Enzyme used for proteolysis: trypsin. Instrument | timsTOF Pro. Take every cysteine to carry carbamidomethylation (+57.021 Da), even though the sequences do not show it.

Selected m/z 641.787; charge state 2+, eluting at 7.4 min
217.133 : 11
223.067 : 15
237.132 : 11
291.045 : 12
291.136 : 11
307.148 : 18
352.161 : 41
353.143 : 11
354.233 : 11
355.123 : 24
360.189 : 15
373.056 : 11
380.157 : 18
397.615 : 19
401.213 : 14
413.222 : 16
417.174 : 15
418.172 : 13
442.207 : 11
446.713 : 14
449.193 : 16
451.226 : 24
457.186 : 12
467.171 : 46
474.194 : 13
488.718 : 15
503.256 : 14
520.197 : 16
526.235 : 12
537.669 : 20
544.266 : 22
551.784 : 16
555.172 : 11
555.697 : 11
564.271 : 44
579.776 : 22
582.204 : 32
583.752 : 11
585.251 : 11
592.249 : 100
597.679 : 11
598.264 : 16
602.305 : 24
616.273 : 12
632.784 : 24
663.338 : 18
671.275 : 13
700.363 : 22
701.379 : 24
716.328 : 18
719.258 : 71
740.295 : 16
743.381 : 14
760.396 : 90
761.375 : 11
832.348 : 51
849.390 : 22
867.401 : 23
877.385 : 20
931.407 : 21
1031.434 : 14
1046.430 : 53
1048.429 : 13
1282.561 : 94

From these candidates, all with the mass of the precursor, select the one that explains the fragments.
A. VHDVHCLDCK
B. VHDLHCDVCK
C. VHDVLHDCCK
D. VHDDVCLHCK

C, i.e. VHDVLHDCCK.

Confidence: almost certain
Fragment annotation: 237.132: b2, 307.148: y2, 352.161: b3, 451.226: b4, 467.171: y3, 488.718: b8^2+, 582.204: y4, 592.249: y9^2+, 632.784: p-H2O^2+, 701.379: b6, 719.258: y5, 832.348: y6, 931.407: y7, 1046.430: y8, 1282.561: p